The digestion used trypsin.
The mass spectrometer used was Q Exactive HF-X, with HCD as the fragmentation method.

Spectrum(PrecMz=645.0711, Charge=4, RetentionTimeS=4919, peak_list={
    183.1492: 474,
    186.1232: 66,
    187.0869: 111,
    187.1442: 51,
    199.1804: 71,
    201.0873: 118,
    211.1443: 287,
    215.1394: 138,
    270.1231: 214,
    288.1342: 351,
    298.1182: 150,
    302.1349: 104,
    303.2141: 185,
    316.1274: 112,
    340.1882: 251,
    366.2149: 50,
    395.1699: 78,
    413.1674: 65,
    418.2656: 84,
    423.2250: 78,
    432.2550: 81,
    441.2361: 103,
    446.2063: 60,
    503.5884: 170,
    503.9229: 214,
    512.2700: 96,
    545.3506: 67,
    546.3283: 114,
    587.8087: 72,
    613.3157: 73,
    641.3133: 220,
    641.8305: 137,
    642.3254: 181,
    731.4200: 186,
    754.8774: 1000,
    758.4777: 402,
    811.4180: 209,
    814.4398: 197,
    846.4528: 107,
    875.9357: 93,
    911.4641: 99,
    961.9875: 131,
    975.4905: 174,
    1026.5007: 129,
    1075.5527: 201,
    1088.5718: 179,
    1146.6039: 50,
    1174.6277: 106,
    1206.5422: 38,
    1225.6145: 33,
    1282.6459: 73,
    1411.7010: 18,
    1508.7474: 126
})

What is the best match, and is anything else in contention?
EWPLETAELPEGHLEDWLEKR
Certainty: 0.99

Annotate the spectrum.
mz,ion
183.1492,internal-PL-CO
201.0873,internal-AE
211.1443,internal-PL
288.1342,a2
298.1182,b2-H2O
302.1349,internal-ETA
303.2141,y2
316.1274,b2
340.1882,internal-PLE
366.2149,y5²⁺
395.1699,b3-H2O
432.2550,y3
441.2361,internal-PLET
503.5884,y12³⁺
503.9229,y12³⁺ isotope
512.2700,internal-PLETA
545.3506,y4
613.3157,y9²⁺
641.3133,internal-PLETAE
641.8305,y10²⁺
731.4200,y5
754.8774,y12²⁺
811.4180,y13²⁺
846.4528,y6
875.9357,y14²⁺
911.4641,y15²⁺
961.9875,y16²⁺
975.4905,y7
1026.5007,y17²⁺
1088.5718,y8
1225.6145,y9
1282.6459,y10
1411.7010,y11
1508.7474,y12
Probably co-isolated: LNRLTTDFNVIVQALSK/3 at m/z 644.70, with y4 418.2656, y5 546.3283, y7 758.4777, b7 814.4398, b9 1075.5527, b10 1174.6277